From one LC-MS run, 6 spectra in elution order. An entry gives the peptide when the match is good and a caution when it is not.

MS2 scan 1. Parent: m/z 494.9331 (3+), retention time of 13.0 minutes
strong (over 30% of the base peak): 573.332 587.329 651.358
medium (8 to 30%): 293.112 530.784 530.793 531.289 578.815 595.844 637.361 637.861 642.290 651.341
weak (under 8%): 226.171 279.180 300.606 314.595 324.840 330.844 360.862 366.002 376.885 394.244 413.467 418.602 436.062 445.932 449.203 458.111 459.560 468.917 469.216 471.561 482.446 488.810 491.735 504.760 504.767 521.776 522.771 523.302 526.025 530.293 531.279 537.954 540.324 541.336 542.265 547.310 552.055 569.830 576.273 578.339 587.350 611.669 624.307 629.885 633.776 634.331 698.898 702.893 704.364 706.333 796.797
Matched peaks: 293.112 is y2-NH3; 521.776 is b10-H2O++; 530.784 is b10++; 578.815 is b11-NH3++; 587.329 is b11++; 634.331 is b6; 651.358 is b12++; 704.364 is y6-NH3
Suggested sequence: YLRGSGQARALQY
Reliability: 90%
Modified residues: none
Mass error: +2.4 ppm
Protein match: Peroxisomal bifunctional enzyme (Ehhadh, Q9DBM2)
Residues: 256-268
Protein's organism: Mus musculus
Observed mass: 1481.777 Da

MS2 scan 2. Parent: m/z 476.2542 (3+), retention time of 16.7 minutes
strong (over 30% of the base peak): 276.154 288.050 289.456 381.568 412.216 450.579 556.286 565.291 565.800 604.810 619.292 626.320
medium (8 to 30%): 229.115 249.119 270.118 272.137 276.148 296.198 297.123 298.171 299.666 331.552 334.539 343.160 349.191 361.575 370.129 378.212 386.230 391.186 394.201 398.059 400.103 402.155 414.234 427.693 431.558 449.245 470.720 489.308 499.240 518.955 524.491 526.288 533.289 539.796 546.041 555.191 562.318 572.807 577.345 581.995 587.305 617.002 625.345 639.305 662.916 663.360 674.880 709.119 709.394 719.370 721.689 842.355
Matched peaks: 276.154 is y2; 298.171 is b3; 391.186 is y3; 556.286 is y10-H2O++; 565.291 is y10++; 577.345 is b6-NH3; 619.292 is y5; 709.394 is b7
Suggested sequence: SPLPAKDVDLDKE
Reliability: 90%
Modified residues: none
Mass error: +4.0 ppm
Protein match: Matrix remodeling-associated protein 8 (Mxra8, Q9DBV4)
Residues: 423-435
Protein's organism: Mus musculus
Observed mass: 1425.741 Da

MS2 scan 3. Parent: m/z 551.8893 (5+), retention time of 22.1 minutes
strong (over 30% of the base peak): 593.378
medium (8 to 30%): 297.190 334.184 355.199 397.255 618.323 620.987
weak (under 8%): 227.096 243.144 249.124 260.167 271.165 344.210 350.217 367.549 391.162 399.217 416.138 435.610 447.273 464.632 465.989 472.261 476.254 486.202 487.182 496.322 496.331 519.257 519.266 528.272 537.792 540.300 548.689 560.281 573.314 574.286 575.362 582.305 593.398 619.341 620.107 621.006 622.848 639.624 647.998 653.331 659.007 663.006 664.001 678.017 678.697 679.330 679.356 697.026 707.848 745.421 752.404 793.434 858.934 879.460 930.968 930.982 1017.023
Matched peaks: 243.144 is int. NK; 249.124 is a2; 297.190 is y5++; 350.217 is int. VHL; 355.199 is int. PEK; 391.162 is b3; 397.255 is y3; 416.138 is int. EDNG; 447.273 is int. PVHL; 487.182 is int. QEDN; 496.322 is y4; 519.257 is b4; 593.378 is y5; 618.323 is b5; 620.987 is b15+++; 659.007 is b16+++; 678.017 is b17+++; 707.848 is y12++; 930.982 is b15++
Suggested sequence: FENKVPEKQKLFQEDNGMPVHLK
Reliability: 90%
Modified residues: none
Mass error: -2.2 ppm
Protein match: Cytochrome c oxidase subunit 7A2, mitochondrial (Cox7a2, P48771)
Residues: 24-46
Protein's organism: Mus musculus
Observed mass: 2754.410 Da

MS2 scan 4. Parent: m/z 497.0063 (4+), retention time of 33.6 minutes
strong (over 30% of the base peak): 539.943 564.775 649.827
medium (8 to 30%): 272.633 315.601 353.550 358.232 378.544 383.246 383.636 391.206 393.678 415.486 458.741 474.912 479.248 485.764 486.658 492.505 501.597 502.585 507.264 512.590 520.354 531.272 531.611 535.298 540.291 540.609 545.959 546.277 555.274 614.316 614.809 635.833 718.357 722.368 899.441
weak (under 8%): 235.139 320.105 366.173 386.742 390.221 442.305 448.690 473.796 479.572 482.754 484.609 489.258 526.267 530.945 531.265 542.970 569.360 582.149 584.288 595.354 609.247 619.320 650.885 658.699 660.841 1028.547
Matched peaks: 393.678 is b6-NH3++; 458.741 is b7++; 479.248 is b12+++; 492.505 is prec-H2O++++; 507.264 is b8++; 526.267 is y10-H2O++; 564.775 is b9++; 614.316 is b10++; 619.320 is int. PDVAHV; 649.827 is b11++; 718.357 is b12++; 899.441 is b7-NH3
Suggested sequence: DRRDYPLPDVAHVTMLS
Reliability: 90%
Modified residues: none
Mass error: +6.3 ppm
Protein match: Cytochrome c oxidase subunit 4 isoform 1, mitochondrial (Cox4i1, P19783)
Residues: 40-56
Protein's organism: Mus musculus
Observed mass: 1983.996 Da

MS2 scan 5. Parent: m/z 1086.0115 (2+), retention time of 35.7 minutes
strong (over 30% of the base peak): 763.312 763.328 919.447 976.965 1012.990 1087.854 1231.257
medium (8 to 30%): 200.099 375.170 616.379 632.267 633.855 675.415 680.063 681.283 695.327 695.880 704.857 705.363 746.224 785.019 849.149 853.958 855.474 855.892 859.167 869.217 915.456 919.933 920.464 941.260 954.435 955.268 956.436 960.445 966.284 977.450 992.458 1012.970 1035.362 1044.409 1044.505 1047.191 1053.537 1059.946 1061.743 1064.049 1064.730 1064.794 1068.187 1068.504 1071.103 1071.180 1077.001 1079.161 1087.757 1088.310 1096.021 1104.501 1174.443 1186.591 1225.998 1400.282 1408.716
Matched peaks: 375.170 is int. DKM; 632.267 is b6; 704.857 is y13++; 705.363 is y13++ iso1; 763.312 is b7; 915.456 is y8; 919.447 is y17++; 956.436 is b18++; 976.965 is y18++; 1012.970 is b19++; 1044.505 is y9; 1077.001 is prec-H2O++; 1408.716 is y13
Suggested sequence: AFDPSNMPPGIEPSPDKMLQ
Reliability: 90%
Modified residues: none
Mass error: +0.4 ppm
Observed mass: 2170.008 Da

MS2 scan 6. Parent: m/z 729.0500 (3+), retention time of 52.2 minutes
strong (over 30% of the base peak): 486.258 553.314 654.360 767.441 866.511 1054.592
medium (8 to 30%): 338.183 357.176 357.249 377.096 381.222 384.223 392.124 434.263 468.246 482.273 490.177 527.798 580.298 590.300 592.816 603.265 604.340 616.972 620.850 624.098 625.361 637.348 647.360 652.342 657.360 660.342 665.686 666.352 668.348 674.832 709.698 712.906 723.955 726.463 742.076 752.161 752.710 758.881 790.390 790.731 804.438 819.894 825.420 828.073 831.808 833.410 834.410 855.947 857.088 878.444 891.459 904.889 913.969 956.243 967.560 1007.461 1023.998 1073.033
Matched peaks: 338.183 is b3; 468.246 is b9++; 553.314 is b5; 637.348 is b12-H2O++; 654.360 is b6; 878.444 is b8
Suggested sequence: SHLKSTHSGKIDYIAGLDSR
Reliability: 35%
Close rivals: TPISEQKGGKPEPPAMPQPVP (10%)
Observed mass: 2184.128 Da

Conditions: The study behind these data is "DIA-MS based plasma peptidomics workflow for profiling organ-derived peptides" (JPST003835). The sample originates from Mus musculus. Conditions of this sample: material: kidney; extract: endogenous peptide extract. The experiment did not involve protease digestion of the sample. Instrument: timsTOF HT.